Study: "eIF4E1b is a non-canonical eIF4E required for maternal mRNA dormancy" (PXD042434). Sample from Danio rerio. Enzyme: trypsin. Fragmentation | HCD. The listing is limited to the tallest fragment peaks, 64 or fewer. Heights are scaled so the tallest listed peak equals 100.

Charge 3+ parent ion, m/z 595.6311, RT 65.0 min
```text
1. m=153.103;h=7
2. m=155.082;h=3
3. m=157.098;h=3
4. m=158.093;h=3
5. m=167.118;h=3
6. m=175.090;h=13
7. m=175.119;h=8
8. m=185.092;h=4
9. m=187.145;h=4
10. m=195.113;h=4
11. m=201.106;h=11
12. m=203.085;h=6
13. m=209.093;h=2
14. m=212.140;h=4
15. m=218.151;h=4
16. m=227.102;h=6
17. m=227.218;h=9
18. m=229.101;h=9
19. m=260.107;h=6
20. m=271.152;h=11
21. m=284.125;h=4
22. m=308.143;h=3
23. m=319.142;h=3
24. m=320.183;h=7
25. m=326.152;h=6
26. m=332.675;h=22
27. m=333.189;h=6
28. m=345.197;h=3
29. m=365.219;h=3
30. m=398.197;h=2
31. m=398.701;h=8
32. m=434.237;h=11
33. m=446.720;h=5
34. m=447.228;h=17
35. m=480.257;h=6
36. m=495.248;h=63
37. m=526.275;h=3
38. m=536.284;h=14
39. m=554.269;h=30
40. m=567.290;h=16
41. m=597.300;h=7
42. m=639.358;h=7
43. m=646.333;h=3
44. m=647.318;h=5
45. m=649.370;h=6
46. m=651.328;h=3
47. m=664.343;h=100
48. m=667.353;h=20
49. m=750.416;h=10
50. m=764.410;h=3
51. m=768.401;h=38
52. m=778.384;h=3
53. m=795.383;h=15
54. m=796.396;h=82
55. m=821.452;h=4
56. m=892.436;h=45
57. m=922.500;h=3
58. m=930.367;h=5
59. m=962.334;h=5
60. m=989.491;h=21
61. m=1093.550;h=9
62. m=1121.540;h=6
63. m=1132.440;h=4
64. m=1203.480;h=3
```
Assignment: GGRPGEIEPPMPSFTGR
Confidence in the match: 99%
Elemental formula: C77H121N23O24S
Bonds covered: 11 of 16
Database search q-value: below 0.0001
Protein: Im:7138535 (im:7138535, F1QHG6)
Marked peaks:
175.12  y1
333.19  y3
480.26  y4
567.29  y5
664.34  y6
332.68  y6^2+
795.38  y7
398.20  y7^2+
892.44  y8
446.72  y8^2+
989.49  y9
495.25  y9^2+
271.15  b3
554.27  b6
667.35  b7
796.40  b8
398.70  b8^2+
447.23  b9^2+
1121.54  b11
158.09  y1-NH3
646.33  y6-H2O
647.32  y6-NH3
778.38  b8-H2O
526.28  a6
639.36  a7
768.40  a8
1093.55  a11
155.08  internal PG
157.10  internal PS-CO
167.12  internal PP-CO
185.09  internal PS
195.11  internal PP
201.11  internal PM-CO
209.09  internal EP-H2O
227.10  internal EP
229.10  internal PM
284.13  internal PGE
326.15  internal PPM